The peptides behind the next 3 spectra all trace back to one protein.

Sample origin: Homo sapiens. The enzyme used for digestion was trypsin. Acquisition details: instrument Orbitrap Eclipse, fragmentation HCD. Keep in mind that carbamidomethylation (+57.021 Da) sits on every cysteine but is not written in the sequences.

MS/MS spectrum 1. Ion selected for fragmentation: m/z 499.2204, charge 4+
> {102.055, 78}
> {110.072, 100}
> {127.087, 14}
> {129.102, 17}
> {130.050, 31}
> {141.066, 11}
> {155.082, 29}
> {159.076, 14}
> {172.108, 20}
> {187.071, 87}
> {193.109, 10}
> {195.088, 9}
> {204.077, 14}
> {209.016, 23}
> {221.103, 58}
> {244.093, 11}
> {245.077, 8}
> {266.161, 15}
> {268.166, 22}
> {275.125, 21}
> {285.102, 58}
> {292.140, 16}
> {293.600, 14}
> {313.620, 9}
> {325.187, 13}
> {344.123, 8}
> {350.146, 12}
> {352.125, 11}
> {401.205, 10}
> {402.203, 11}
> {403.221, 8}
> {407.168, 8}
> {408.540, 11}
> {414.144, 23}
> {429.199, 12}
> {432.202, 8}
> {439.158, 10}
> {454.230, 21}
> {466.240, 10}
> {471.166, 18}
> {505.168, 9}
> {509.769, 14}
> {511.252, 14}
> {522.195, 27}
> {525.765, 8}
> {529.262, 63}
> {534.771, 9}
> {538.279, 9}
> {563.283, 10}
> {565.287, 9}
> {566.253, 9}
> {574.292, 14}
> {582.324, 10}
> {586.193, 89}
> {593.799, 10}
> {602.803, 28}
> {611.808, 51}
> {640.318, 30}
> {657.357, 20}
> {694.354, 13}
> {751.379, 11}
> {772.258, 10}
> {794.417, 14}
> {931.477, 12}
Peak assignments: 102.06 is imm E | 110.07 is imm H | 127.09 is int. GP-CO | 155.08 is int. GP | 187.07 is y2-H2O | 195.09 is int. GH | 221.10 is b2-CH4SO | 244.09 is y3-H2O | 245.08 is int. DE | 266.16 is int. HK | 268.17 is int. PGL | 275.13 is int. HH | 285.10 is b2 | 292.14 is int. PGH | 293.60 is b5^2 | 325.19 is int. PGLG | 350.15 is b3-CH4SO | 403.22 is int. HHK | 407.17 is b4-CH4SO | 414.14 is b3 | 429.20 is int. PGHH | 439.16 is int. HEGD | 454.23 is int. PGLGE | 466.24 is y9^2 | 471.17 is b4 | 511.25 is y6-H2O | 522.20 is b5-CH4SO | 525.77 is y10-H2O^2 | 529.26 is y6 | 534.77 is y10^2 | 563.28 is y11^2 | 586.19 is b5 | 602.80 is y12-H2O^2 | 611.81 is y12^2 | 640.32 is y13^2 | 657.36 is y7 | 694.35 is int. PGHHHK | 772.26 is b7 | 794.42 is y8 | 931.48 is y9
Interpretation: M[Oxidation]HEGDEGPGHHHKPGLGEG (high) or MH[Oxidation]EGDEGPGHHHKPGLGEG (very low)
The doubt is over which residue is modified.

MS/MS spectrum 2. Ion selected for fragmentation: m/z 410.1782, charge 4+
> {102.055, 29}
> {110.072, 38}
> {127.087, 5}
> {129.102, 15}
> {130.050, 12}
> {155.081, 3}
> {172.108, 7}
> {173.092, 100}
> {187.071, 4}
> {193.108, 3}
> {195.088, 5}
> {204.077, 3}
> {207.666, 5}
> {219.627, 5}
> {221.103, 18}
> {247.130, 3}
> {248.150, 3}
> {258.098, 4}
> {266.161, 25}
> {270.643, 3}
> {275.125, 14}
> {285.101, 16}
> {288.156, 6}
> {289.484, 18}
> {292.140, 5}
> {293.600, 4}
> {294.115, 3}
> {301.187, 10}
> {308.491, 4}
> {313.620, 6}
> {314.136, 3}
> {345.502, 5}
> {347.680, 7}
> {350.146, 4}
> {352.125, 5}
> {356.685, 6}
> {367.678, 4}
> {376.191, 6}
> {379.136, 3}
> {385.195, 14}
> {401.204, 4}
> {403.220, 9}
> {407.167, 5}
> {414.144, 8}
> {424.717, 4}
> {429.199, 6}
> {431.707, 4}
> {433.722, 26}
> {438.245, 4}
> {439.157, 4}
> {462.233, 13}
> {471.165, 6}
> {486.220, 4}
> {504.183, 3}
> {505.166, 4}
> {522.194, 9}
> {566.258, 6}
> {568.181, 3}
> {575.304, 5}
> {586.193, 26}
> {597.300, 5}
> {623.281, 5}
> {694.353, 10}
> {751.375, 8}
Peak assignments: 102.06 is imm E | 110.07 is imm H | 155.08 is y2-H2O | 173.09 is y2 | 187.07 is int. EG | 195.09 is int. GH | 219.63 is y4^2 | 221.10 is b2-CH4SO | 247.13 is int. HH-CO | 266.16 is int. HK | 275.13 is int. HH | 285.10 is b2 | 288.16 is y5^2 | 289.48 is y8^3 | 292.14 is int. PGH | 293.60 is b5^2 | 301.19 is y3 | 308.49 is y9^3 | 350.15 is b3-CH4SO | 356.69 is y6^2 | 385.20 is y7^2 | 403.22 is int. HHK | 407.17 is b4-CH4SO | 414.14 is b3 | 429.20 is int. PGHH | 433.72 is y8^2 | 438.25 is y4 | 439.16 is int. HEGD | 462.23 is y9^2 | 471.17 is b4 | 522.19 is b5-CH4SO | 566.26 is int. PGHHH | 568.18 is b5-H2O | 575.30 is y5 | 586.19 is b5 | 694.35 is int. PGHHHK
Interpretation: M[Oxidation]HEGDEGPGHHHKPG (high) or MH[Oxidation]EGDEGPGHHHKPG (very low)
The doubt is over which residue is modified.

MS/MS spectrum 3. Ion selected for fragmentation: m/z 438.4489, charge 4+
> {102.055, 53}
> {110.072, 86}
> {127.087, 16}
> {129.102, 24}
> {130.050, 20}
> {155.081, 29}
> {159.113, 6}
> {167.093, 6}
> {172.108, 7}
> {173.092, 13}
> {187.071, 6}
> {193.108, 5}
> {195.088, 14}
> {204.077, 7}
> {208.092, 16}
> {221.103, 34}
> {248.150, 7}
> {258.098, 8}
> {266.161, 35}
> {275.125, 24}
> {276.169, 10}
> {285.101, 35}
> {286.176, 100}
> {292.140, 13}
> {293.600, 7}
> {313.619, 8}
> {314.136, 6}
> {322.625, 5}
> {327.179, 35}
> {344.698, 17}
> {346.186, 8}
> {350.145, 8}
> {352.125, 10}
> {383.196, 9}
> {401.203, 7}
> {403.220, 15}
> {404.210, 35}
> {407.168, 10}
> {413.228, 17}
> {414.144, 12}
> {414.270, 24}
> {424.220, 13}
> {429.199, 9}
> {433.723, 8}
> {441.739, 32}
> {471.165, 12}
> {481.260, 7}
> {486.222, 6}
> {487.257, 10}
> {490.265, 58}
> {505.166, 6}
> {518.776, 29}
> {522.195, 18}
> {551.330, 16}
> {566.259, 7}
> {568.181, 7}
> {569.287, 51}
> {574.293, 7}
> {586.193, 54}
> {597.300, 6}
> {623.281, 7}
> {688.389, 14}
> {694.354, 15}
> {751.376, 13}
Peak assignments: 102.06 is imm E | 110.07 is imm H | 127.09 is int. GP-CO | 155.08 is int. GP | 167.09 is int. GH-CO | 187.07 is int. EG | 195.09 is int. GH | 221.10 is b2-CH4SO | 266.16 is int. HK | 275.13 is int. HH | 276.17 is y5^2 | 285.10 is b2 | 286.18 is y3 | 292.14 is int. PGH | 293.60 is b5^2 | 327.18 is y9^3 | 344.70 is y6^2 | 346.19 is y10^3 | 350.15 is b3-CH4SO | 403.22 is int. HHK | 407.17 is b4-CH4SO | 413.23 is y7^2 | 414.14 is b3 | 414.27 is y4 | 429.20 is int. PGHH | 441.74 is y8^2 | 471.17 is b4 | 490.27 is y9^2 | 518.78 is y10^2 | 522.20 is b5-CH4SO | 551.33 is y5 | 566.26 is int. PGHHH | 568.18 is b5-H2O | 574.29 is y11-H2O^2 | 586.19 is b5 | 688.39 is y6 | 694.35 is int. PGHHHK
Interpretation: M[Oxidation]HEGDEGPGHHHKPGL (high)

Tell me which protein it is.
Protein S100-A9 (S100A9, P06702).

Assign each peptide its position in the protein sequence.
MHEGDEGPGHHHKPG (94-108), MHEGDEGPGHHHKPGL (94-109), MHEGDEGPGHHHKPGLGEG (94-112).

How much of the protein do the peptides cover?
Of 114 residues, they cover 19 (17%).